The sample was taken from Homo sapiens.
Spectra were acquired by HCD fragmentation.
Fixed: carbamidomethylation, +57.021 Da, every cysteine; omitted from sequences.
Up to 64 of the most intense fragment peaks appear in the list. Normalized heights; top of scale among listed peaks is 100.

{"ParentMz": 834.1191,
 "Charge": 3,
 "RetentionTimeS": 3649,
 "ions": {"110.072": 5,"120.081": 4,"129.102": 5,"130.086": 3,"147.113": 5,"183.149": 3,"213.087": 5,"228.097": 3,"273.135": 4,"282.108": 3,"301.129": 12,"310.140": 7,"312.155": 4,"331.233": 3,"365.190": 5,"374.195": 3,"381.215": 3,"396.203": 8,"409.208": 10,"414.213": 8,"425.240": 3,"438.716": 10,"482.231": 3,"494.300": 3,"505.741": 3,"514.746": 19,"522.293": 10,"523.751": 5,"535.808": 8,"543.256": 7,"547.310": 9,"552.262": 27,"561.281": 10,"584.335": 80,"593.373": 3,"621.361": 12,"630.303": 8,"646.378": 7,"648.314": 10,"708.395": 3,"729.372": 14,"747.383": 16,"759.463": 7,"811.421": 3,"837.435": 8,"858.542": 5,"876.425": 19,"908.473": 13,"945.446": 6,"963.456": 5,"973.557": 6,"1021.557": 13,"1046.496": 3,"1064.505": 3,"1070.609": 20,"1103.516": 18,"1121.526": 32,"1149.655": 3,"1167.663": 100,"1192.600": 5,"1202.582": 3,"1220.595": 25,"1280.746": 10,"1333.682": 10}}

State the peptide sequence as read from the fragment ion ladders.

With m/z 834.1191 and charge 3+, the precursor has a neutral mass of 2499.335 Da.

y series, read from the C-terminus, starting from water plus a proton (19.018):
y1 147.113: +128.095 = K
y3 331.233: +184.120 = a gap that fits A + L/I (order open)
y5 547.310: +216.077 = a gap that fits D + T, or E + S (order open)
y6 646.378: +99.068 = V
y7 759.463: +113.085 = L/I
y9 973.557: +214.094 = a gap that fits D + V (order open)
y10 1070.609: +97.052 = P
y11 1167.663: +97.054 = P
y12 1280.746: +113.083 = L/I
From the final y ion to the full peptide (MH+): 1219.60 = unidentified residues

b series read N-terminus first; origin at a proton (1.007):
b2 301.129: +300.122 = a gap that fits H + Y, or N + W (order open)
b3 414.213: +113.084 = L/I
b4 561.281: +147.068 = F
b5 648.314: +87.033 = S
b6 747.383: +99.069 = V
b7 876.425: +129.042 = E
b8 963.456: +87.031 = S
b9 1064.505: +101.049 = T
b10 1121.526: +57.021 = G
b11 1220.595: +99.069 = V
b12 1333.682: +113.087 = L/I

From these steps alone: <300.122>LFSVESTGVLPP<214.094>LV<216.077><184.120>K. Leu and Ile weigh the same, so both are written L.

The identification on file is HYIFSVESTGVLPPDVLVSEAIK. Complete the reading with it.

300.122: HY, 300.122 by calculation
214.094: DV, 214.095 by calculation
216.077: SE, 216.075 by calculation
184.120: AI, 184.121 by calculation
Whole peptide: calculated 2499.326 Da, measured 2499.335.

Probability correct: 99%
Annotation: 110.07 -> H immonium; 120.08 -> F immonium; 129.10 -> y1-H2O; 130.09 -> y1-NH3; 147.11 -> y1; 213.09 -> int. PD; 273.14 -> a2; 301.13 -> b2; 310.14 -> int. PPD; 312.16 -> int. PDV; 331.23 -> y3; 365.19 -> b6-H2O++; 374.20 -> b6++; 396.20 -> b3-H2O; 409.21 -> int. PPDV; 414.21 -> b3; 425.24 -> int. PDVL; 438.72 -> b7++; 482.23 -> b8++; 522.29 -> int. PPDVL; 523.75 -> b9-H2O++; 535.81 -> y10++; 547.31 -> y5; 552.26 -> b10-H2O++; 561.28 -> b4; 584.34 -> y11++; 621.36 -> int. PPDVLV; 630.30 -> b5-H2O; 646.38 -> y6; 648.31 -> b5; 729.37 -> b6-H2O; 747.38 -> b6; 759.46 -> y7; 876.43 -> b7; 945.45 -> b8-H2O; 963.46 -> b8; 973.56 -> y9; 1046.50 -> b9-H2O; 1064.51 -> b9; 1070.61 -> y10; 1103.52 -> b10-H2O; 1121.53 -> b10; 1149.66 -> y11-H2O; 1167.66 -> y11; 1192.60 -> a11; 1202.58 -> b11-H2O; 1220.60 -> b11; 1280.75 -> y12; 1333.68 -> b12